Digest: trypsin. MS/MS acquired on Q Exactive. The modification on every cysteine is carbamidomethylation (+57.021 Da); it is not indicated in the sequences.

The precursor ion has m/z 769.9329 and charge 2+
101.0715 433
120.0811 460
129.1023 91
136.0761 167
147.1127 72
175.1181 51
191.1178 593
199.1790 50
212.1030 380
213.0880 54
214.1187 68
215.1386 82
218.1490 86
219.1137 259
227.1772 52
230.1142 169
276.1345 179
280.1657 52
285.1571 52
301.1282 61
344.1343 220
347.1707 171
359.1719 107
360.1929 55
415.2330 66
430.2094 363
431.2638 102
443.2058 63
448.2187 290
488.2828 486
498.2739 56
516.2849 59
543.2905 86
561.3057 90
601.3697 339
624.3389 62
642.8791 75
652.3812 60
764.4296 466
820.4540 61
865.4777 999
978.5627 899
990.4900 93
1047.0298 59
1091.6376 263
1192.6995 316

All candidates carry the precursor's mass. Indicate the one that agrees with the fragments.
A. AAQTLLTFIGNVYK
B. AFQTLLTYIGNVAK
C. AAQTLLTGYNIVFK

The peptide is AFQTLLTYIGNVAK (B).

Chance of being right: 99%
Annotation: y(8) 865.4777, y(9) 978.5627, a(2) 191.1178, y(5) 488.2828, y(7) 764.4296, imm(F) 120.0811, imm(Q) 101.0715, internal QT-H2O 212.1030, b(4)-H2O 430.2094, y(6) 601.3697, y(11) 1192.6995, b(4) 448.2187, y(10) 1091.6376, b(2) 219.1137, internal FQ 276.1345, b(3) 347.1707, internal QT 230.1142, imm(Y) 136.0761, y(4) 431.2638, y(1)-H2O 129.1023, b(5) 561.3057, b(5)-H2O 543.2905, y(2) 218.1490, internal TL 215.1386, y(1) 147.1127, internal NV 214.1187, internal IGN 285.1571, internal LL 227.1772, internal LL-CO 199.1790